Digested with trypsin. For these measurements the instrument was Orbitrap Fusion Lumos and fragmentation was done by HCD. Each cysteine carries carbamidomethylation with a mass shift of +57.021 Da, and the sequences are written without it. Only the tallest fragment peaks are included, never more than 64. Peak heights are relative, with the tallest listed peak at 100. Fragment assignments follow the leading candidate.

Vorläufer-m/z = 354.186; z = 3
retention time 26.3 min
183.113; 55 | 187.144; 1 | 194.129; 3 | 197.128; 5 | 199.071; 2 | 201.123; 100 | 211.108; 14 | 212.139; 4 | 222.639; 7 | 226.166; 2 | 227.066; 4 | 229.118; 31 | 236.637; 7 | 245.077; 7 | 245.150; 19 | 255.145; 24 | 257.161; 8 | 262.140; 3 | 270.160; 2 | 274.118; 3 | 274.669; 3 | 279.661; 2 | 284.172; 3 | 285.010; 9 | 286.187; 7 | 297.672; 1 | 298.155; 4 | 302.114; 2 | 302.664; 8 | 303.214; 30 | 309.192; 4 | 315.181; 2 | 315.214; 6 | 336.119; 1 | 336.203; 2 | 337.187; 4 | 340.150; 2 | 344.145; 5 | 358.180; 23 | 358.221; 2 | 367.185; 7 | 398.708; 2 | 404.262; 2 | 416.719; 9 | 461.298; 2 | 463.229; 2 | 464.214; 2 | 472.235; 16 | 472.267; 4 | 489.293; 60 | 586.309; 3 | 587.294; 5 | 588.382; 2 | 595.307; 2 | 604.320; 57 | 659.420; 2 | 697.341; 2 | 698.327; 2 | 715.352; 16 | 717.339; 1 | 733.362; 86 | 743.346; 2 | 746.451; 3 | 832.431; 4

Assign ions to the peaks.
303.214 is y2+, 489.293 is y3+, 245.150 is y3++, 604.320 is y4+, 302.664 is y4++, 733.362 is y5+, 367.185 is y5++, 832.431 is y6+, 416.719 is y6++, 229.118 is b2+, 286.187 is y2-NH3+, 472.267 is y3-NH3+, 236.637 is y3-NH3++, 586.309 is y4-H2O+, 587.294 is y4-NH3+, 715.352 is y5-H2O+, 358.180 is y5-H2O++, 472.235 is y7-H2O++, 211.108 is b2-H2O+, 201.123 is a2+, 227.066 is int ED-H2O, 245.077 is int ED, 274.118 is int DW-CO, 302.114 is int DW, 315.181 is int WK, 344.145 is int VED

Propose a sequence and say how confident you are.
VEVEDWKR
Conf.: very strong

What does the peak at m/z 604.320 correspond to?
mz=604.320; ion=y4+; description=the last 4 residues (DWKR), charge 1+

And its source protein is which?
2-oxoisovalerate dehydrogenase subunit alpha (CTHT_0043530, G0S8V2, Chaetomium thermophilum), residues 361 to 368.

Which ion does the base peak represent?
For m/z 201.123, the assignment is a2+: the first 2 residues (VE), charge 1+, minus CO.

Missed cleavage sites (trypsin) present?
1, located after K7.